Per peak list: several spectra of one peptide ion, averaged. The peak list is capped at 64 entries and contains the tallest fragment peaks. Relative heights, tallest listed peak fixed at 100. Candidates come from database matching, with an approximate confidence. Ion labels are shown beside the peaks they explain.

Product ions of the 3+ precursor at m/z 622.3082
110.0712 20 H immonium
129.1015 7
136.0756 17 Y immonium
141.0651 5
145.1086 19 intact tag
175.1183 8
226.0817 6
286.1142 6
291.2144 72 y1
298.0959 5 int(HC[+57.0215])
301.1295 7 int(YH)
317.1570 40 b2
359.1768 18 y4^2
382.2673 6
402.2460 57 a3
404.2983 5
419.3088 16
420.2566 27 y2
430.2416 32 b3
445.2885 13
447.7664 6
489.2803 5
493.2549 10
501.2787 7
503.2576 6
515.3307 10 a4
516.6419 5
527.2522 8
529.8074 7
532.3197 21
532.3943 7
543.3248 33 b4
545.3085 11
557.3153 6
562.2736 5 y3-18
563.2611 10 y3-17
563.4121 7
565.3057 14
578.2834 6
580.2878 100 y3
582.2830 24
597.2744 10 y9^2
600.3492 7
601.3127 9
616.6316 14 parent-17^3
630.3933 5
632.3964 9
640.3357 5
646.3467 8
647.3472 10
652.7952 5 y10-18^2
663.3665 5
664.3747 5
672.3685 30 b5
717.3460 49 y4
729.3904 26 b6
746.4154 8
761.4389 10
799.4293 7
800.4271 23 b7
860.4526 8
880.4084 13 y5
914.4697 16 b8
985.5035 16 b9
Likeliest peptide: [+144.1021]-GDLLEGANAYHC[+57.0215]EK[+144.1021]
Confidence: very high
Runners-up: none
Mods: an iTRAQ 4-plex tag on the N-terminus, carbamidomethylation on C12 and an iTRAQ 4-plex tag on K14
Molecular formula: C74[13C]6H125N21[15N]2O26S
Monoisotopic mass: 1863.9029 Da
Share of listed intensity explained: 68%
Bonds covered: 12 of 13

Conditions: The biological source of the sample is Plasmodium falciparum. Dissociation method: HCD.